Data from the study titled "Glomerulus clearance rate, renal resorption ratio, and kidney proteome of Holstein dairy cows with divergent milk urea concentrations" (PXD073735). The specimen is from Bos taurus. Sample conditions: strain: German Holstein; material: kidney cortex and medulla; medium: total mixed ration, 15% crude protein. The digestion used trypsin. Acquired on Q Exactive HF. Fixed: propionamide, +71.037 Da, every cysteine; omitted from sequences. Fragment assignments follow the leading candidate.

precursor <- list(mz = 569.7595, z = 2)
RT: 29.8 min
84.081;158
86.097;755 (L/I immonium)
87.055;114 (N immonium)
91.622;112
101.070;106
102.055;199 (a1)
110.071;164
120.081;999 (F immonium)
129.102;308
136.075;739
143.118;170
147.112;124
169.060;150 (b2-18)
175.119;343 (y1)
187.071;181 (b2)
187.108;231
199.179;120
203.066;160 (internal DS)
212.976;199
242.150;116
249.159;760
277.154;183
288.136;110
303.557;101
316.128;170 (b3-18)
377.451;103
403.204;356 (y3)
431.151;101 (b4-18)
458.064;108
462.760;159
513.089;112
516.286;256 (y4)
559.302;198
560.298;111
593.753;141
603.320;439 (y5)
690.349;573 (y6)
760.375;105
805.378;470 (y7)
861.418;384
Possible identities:
* EGFDSSINNR: 99%
Modifications: none
Chemical formula: C46H71N15O19
Monoisotopic mass: 1137.5051 Da
Explained intensity: 51%
Bonds covered: 7 of 9
Measured neutral mass: 1137.504 Da